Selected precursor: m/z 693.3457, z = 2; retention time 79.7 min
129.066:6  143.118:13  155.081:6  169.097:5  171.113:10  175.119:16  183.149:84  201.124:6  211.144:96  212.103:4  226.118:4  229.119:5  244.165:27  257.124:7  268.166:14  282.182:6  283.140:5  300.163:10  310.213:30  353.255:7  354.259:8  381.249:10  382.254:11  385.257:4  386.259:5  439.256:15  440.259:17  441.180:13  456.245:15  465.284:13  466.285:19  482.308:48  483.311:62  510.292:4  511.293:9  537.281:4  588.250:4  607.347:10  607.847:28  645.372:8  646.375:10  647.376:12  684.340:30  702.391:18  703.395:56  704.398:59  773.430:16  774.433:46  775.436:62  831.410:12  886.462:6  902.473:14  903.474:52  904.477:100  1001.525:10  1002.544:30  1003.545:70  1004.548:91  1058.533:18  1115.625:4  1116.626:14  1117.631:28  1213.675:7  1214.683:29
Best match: GAAGAGGLFPMPDPK (prob. 90%)
Mods: none
Molecular formula: C62H96N16O18S
Calculated mass: 1384.6809 Da
Mass error: -2.9 ppm
Share of listed intensity explained: 8%
Precursor neutral mass: 1384.677 Da
Order not fixed by the main ion series: G1-A2, A3-G4, G6-L8, P10-M11, P12-D13, P14-K15
Peak annotations:
y2	244.165
y4	456.245
y6	684.340
y7	831.410
y10	1058.533
b2	129.066
b4	257.124
b8-H2O	537.281

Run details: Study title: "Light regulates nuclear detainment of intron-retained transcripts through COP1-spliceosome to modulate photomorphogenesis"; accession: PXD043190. Material from Arabidopsis thaliana was analysed. Sample conditions: genotype: DCS2 overexpression (YFP tag); treatment: immunoprecipitation bait DCS2 (YFP tag). Digestion of the proteins employed trypsin. Spectra were acquired by HCD fragmentation; the instrument was Orbitrap Fusion.